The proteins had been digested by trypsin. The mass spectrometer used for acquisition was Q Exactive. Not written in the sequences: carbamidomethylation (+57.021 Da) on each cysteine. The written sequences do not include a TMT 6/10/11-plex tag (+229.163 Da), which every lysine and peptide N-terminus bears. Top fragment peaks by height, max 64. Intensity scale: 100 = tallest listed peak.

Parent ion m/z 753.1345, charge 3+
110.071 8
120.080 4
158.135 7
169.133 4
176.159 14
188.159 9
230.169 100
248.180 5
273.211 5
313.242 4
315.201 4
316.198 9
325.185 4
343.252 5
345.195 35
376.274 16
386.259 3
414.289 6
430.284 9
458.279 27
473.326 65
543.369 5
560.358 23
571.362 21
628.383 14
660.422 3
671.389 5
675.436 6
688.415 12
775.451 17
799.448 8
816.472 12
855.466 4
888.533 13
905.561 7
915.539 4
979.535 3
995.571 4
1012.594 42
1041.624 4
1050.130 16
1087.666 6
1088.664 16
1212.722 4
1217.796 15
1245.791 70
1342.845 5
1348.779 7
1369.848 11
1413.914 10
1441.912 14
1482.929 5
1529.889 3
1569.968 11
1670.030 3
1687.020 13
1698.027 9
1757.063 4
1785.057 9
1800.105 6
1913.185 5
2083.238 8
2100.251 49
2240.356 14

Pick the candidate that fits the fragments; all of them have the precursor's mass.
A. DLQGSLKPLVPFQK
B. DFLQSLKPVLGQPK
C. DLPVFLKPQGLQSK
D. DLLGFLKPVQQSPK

Answer: D, DLLGFLKPVQQSPK. Count of matched b and y ions: 5 for A, 5 for B, 5 for C and 24 for D.

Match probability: 0.99
Fragment assignments: 120.080 F immonium, 230.169 cleaved tag, 325.185 internal-PVQ, 345.195 b1, 376.274 y1, 430.284 a2, 458.279 b2, 473.326 y2, 543.369 a3, 560.358 y3, 571.362 b3, 628.383 b4, 671.389 y4-NH3, 675.436 internal-GFLK, 688.415 y4, 775.451 b5, 799.448 y5-NH3, 816.472 y5, 888.533 b6, 915.539 y6, 995.571 y7-NH3, 1012.594 y7, 1217.796 a7, 1245.791 b7, 1342.845 b8, 1369.848 y8, 1413.914 a9, 1441.912 b9, 1482.929 y9, 1569.968 b10, 1670.030 a11, 1687.020 y11, 1698.027 b11, 1757.063 a12, 1785.057 b12, 1800.105 y12, 1913.185 y13